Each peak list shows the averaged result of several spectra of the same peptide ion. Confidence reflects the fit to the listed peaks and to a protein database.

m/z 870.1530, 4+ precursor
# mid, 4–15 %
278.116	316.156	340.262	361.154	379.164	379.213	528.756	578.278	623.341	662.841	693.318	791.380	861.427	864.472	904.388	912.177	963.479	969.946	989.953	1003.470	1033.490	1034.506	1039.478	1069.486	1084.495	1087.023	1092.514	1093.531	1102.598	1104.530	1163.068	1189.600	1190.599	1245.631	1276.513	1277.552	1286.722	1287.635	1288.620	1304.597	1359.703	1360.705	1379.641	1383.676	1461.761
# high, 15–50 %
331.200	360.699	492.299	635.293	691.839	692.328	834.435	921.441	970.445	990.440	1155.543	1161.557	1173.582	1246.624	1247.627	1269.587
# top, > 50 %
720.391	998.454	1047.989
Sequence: LSDFKSNEYAN(deam)LVGGERYEPDEENPMLGFR (confident)
Modifications: deamidation on N11
Formula: C152H225N39O53S
Monoisotopic mass: 3476.5831 Da
Share of listed intensity explained: 54%
Cleavages seen: 16 of 29
From protein: Phosphoenolpyruvate synthase (ppsA, P23538)
Residues: 579-608
Order not shown by the fragments: L1-D3, F4-E8, G15-E19, P20-D21, G28-R30
Assigned peaks:
b3+ 316.156
y6++ 360.699
y3+ 379.213
y4+ 492.299
b10++ 578.278
y5+ 623.341
b12++ 692.328
y6+ 720.391
y27++++ 791.380
y7+ 834.435
b8+ 921.441
y8+ 963.479
y16++ 969.946
y16++ 13C 970.445
y17-NH3++ 989.953
y17-NH3++ 13C 990.440
y17++ 998.454
y18-NH3++ 1039.478
y18++ 1047.989
b9+ 1084.495
y9+ 1092.514
y9+ 13C 1093.531
y19++ 1104.530
b10+ 1155.543
y11+ 1304.597
b24++ 1379.641
b12+ 1383.676

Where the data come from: The specimen is from Escherichia coli. Note that fragmentation was by HCD.